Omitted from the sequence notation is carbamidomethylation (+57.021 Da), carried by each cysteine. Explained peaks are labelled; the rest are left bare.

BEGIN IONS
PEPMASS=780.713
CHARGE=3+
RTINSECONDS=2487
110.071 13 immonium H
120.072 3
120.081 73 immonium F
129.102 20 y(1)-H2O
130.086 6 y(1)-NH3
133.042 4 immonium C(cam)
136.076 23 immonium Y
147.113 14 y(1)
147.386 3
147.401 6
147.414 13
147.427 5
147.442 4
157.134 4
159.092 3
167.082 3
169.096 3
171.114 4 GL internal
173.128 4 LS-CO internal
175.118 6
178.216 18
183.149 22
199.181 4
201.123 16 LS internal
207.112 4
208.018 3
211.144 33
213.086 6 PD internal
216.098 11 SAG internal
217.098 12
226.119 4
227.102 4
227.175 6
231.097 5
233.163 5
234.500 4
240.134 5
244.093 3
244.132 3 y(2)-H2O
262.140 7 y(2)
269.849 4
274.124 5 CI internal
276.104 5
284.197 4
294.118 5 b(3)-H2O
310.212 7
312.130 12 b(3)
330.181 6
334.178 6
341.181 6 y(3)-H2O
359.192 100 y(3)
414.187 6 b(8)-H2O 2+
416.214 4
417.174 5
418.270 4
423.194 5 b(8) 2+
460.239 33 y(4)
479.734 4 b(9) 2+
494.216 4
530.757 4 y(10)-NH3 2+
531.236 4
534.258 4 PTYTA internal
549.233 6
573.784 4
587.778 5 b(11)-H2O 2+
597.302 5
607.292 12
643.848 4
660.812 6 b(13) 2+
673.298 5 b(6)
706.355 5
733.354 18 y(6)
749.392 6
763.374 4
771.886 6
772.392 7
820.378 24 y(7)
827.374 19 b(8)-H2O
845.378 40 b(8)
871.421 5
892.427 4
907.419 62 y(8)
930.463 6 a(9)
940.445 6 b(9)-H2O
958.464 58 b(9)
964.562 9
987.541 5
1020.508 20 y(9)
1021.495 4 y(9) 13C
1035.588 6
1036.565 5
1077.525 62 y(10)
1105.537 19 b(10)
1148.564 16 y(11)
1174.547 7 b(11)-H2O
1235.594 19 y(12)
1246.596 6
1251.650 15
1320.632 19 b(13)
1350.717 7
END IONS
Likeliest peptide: SSHPTYTALFSAGLSSCITPDK (0.99)
Mods: only the fixed ones | Formula: C102H158N26O35S | Backbone bonds with an ion: 15 of 21 | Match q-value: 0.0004

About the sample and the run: Experimental condition: run type: standard; material: synthetic tryptic peptide pool. Spectra from Orbitrap Fusion ETD, fragmentation method HCD. The peptides are synthetic standards.